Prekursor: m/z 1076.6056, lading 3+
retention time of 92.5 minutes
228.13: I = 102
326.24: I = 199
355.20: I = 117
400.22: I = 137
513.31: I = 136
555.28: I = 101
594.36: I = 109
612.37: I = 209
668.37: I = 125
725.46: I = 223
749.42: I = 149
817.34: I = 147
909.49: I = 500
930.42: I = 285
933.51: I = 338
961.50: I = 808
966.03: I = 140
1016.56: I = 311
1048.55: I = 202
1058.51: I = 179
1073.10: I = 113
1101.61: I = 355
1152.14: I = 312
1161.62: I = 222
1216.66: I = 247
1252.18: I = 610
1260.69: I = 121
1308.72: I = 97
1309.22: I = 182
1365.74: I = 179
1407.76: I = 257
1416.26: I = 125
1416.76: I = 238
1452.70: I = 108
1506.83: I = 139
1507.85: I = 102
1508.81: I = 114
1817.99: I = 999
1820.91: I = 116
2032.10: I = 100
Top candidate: IVLATNIAETGITIPDVVFVIDTGRTKENK
Probability: 99%
Other possibilities: none in contention
Formula: C144H243N37O46
Monoisotopic mass: 3226.7813 Da
Intensity explained: 74%
Protein: ATP-dependent RNA helicase DHX29 (Dhx29, Q6PGC1)
Residues: 925-954
Species: Mus musculus
Peaks accounted for: {"int(NI)": 228.13, "b3": 326.24, "int(LATN)": 400.22, "b6-H2O": 594.36, "b6": 612.37, "b7": 725.46, "y16 2+": 909.49, "y8": 933.51, "y17 2+": 966.03, "y18 2+": 1016.56, "y9": 1048.55, "y19 2+": 1073.10, "y20 2+": 1101.61, "y21 2+": 1152.14, "y10": 1161.62, "y22 2+": 1216.66, "y23 2+": 1252.18, "y11": 1260.69, "y24 2+": 1308.72, "y24 2+ isotope": 1309.22, "y25 2+": 1365.74, "y12": 1407.76, "y26 2+": 1416.26, "y26 2+ isotope": 1416.76, "y13": 1506.83, "b15": 1507.85, "y16": 1817.99, "y18": 2032.10}

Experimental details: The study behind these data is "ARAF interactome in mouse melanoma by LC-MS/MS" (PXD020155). The material is from Mus musculus. The sample: strain: NRAS-mutated mouse melanoma cells; material: cultured melanoma cells; medium: HAM F-12 with 10% fetal bovine serum; extract: anti-ARAF immunoprecipitation, on-bead tryptic digest. The protease here was trypsin. Acquisition: HCD on Q Exactive HF-X.